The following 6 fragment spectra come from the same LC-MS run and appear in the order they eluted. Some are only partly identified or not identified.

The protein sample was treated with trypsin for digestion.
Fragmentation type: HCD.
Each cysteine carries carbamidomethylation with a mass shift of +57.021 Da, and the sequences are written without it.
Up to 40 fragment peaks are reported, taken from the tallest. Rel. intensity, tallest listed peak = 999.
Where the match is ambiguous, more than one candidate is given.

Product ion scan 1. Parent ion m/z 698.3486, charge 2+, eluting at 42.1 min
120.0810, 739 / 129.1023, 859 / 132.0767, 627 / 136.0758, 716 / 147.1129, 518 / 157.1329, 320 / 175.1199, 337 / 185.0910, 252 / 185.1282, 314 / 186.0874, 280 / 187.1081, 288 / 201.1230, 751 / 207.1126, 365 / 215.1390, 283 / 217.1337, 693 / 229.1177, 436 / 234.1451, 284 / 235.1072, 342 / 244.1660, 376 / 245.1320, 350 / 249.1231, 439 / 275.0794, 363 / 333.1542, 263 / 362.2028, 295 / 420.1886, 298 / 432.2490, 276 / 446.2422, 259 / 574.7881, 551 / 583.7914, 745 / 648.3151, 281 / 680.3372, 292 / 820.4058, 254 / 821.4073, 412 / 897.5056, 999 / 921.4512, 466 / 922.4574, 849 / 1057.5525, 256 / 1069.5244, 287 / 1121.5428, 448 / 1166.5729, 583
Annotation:
mz,ion
147.1129,y1
648.3151,y6
820.4058,y8
921.4512,y9
229.1177,b2
129.1023,y1-H2O
201.1230,a2
120.0810,immonium F
821.4073,y8 iso1
922.4574,y9 iso1
Candidates: {"VEPFTTASGEVEK via the M+2 peak": "90%"}
Mods: none; Formula: C61H96N14O23; Explained intensity: 31%

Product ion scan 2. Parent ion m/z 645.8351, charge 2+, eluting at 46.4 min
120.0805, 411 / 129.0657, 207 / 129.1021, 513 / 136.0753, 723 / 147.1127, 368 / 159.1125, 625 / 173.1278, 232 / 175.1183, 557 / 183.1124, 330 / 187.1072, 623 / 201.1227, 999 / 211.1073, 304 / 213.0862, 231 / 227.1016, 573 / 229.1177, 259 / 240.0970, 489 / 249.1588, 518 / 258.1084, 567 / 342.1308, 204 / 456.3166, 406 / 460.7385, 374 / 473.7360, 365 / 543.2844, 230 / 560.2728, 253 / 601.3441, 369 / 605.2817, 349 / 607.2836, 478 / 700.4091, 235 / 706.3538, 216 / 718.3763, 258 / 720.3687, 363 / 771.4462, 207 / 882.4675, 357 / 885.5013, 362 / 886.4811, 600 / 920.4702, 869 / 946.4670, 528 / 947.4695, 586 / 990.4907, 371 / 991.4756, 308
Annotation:
mz,ion
147.1127,y1
605.2817,y5
718.3763,y6
990.4907,y9
187.1072,b2
129.1021,y1-H2O
543.2844,y10-H2O 2+
159.1125,a2
Candidates: {"SVLSNAISENQK via the M+1 peak": "50%", "SVLSN[Deamidated]AISENQK": "20%", "something unlisted": "30%"}
The extra dalton could be deamidation or an isotope peak.

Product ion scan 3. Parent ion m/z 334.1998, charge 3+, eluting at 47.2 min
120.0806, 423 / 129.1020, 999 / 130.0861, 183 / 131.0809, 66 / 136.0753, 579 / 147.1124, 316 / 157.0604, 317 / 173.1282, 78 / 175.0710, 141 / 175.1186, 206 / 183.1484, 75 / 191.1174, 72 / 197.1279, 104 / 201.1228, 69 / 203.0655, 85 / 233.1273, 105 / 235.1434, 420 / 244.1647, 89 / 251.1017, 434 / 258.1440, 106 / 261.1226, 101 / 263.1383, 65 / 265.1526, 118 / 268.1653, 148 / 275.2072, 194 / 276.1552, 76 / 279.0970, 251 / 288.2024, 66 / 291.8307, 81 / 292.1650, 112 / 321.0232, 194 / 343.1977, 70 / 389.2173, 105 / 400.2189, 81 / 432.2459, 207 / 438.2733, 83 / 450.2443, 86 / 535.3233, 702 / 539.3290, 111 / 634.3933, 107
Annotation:
mz,ion
147.1124,y1
276.1552,y2
432.2459,y4
265.1526,y5 2+
129.1020,y1-H2O
130.0861,y1-NH3
258.1440,y2-H2O
Candidates: {"VKVSGPGVEK via the M+1 peak": "85%", "something unlisted": "15%"}
Mods: none; Formula: C44H78N12O14; Explained intensity: 26%

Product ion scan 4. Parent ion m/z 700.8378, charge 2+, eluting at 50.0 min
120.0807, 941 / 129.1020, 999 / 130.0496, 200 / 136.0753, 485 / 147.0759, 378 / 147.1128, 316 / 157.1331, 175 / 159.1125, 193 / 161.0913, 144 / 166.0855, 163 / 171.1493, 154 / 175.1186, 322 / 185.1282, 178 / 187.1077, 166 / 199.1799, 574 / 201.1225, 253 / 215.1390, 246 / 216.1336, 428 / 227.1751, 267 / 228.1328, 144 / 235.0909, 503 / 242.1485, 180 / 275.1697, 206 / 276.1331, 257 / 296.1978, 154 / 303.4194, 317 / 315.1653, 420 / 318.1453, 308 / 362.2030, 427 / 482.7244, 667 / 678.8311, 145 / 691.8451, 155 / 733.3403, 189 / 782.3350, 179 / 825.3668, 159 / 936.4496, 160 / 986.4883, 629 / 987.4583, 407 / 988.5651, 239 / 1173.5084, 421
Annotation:
mz,ion
147.1128,y1
1173.5084,y10
227.1751,b2
129.1020,y1-H2O
216.1336,y2-H2O
296.1978,b3-H2O
199.1799,a2
136.0753,immonium Y
Candidates: {"IISVYDSCDLSK via the M+1 peak": "35%", "something unlisted": "65%"}

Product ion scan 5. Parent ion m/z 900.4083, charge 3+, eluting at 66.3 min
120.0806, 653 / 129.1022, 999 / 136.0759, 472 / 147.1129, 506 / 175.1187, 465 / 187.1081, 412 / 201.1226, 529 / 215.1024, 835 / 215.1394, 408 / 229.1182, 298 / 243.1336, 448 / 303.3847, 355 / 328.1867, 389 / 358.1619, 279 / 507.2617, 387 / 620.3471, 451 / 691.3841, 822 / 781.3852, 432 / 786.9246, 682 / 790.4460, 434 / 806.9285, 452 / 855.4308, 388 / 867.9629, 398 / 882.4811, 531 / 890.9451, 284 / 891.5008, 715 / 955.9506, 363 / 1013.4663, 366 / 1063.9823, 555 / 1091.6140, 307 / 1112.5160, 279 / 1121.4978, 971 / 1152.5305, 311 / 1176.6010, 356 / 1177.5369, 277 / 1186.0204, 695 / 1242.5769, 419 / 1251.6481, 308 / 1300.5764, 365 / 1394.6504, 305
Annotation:
mz,ion
147.1129,y1
507.2617,y4
620.3471,y5
691.3841,y6
790.4460,y7
891.5008,y8
1091.6140,y10
1251.6481,y11
955.9506,y17 2+
1013.4663,y18 2+
1063.9823,y19 2+
1121.4978,y20 2+
1186.0204,y21 2+
1242.5769,y22 2+
215.1024,b2
328.1867,b3
129.1022,y1-H2O
187.1081,a2
201.1226,internal-SL
215.1394,internal-LT
229.1182,internal-DL
243.1336,internal-LE
358.1619,internal-DLE
Candidates: {"VDLEDTDDDADDKCSLTVALMQTK via the M+1 peak": "99%"}
Mods: only the fixed ones; Formula: C109H180N28O47S2; Explained intensity: 63%

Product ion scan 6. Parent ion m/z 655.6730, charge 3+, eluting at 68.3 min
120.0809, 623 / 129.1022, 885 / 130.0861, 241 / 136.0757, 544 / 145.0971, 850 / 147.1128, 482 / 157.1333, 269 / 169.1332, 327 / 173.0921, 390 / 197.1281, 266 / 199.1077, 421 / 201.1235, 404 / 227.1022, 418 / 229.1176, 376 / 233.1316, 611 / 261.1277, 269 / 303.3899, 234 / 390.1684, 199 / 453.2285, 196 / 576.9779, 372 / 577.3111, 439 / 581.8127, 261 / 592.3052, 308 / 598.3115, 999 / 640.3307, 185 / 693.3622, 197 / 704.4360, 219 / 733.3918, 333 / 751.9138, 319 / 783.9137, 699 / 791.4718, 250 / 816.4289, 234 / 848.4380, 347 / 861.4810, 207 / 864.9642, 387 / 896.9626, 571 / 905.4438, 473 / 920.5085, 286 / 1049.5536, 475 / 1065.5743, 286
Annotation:
mz,ion
147.1128,y1
733.3918,y13 2+
783.9137,y14 2+
848.4380,y15 2+
896.9626,y16 2+
598.3115,y16 3+
173.0921,b2
129.1022,y1-H2O
130.0861,y1-NH3
201.1235,y2-NH3
861.4810,y8-CH4SO
751.9138,y14-CH4SO 2+
864.9642,y16-CH4SO 2+
145.0971,a2
640.3307,internal-PETLQA
Candidates: {"TAPETLQAIDKM[Oxidation]IVM[Dioxidation]GAK": "35%", "something unlisted": "65%"}